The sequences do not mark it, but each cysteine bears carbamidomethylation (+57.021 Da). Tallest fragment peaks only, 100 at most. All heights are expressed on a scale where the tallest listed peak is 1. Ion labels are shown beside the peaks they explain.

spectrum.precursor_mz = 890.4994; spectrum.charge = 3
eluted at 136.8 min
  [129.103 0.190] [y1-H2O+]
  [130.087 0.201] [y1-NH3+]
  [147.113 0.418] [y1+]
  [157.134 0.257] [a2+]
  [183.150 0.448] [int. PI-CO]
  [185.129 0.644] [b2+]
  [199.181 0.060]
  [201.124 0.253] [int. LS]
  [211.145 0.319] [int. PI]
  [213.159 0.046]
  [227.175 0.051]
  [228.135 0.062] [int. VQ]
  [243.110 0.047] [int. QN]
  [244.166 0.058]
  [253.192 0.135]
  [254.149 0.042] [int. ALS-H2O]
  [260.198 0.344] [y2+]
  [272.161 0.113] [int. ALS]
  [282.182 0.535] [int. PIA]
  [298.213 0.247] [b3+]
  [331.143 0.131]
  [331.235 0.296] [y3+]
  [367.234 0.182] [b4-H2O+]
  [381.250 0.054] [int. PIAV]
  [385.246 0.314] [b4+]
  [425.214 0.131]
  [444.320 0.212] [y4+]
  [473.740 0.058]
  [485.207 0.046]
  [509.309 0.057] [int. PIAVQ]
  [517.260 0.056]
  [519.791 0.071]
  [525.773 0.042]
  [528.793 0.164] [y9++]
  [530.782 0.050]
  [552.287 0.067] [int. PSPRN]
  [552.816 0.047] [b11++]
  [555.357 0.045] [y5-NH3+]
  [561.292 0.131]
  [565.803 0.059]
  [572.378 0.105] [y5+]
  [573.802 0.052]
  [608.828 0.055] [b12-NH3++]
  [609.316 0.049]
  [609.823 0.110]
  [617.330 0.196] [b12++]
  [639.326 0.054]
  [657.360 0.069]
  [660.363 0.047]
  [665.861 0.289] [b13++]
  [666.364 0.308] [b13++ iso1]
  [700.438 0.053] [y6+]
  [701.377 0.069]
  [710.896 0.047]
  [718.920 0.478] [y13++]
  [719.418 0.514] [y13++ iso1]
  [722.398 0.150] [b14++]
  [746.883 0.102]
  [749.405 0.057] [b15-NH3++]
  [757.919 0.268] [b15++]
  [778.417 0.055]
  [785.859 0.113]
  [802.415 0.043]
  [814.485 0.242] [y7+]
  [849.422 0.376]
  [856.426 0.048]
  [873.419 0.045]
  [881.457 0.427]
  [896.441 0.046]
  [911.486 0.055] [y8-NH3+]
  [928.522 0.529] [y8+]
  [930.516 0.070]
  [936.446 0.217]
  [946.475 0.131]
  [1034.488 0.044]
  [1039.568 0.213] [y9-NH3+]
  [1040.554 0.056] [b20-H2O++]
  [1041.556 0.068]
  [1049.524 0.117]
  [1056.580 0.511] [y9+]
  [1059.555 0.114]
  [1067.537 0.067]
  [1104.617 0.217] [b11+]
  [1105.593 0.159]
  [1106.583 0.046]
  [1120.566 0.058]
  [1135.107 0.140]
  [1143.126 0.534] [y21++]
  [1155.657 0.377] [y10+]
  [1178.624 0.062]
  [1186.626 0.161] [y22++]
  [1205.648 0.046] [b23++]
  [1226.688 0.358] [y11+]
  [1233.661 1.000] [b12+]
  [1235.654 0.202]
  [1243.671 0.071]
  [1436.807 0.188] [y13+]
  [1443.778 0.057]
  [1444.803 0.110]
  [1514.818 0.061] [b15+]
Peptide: LALSPSPRNPAEPIAVQNNQQLALK (99%)
Modified residues: none | Chemical formula: C117H197N35O36 | Matched intensity: 73% | Bonds covered: 17 of 24 | Protein match: Integrator complex subunit 7 (INTS7, Q9NVH2) | Position in protein: 806-830 | Organism: Homo sapiens | Residues the ladder does not order: L1-A2, P5-A11

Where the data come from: The biological source of the sample is Homo sapiens. Conditions of this sample: material: colorectal tissue, microdissected cells (FFPE); clinical group: cancer. Cleavage enzyme: trypsin. Fragmentation = HCD.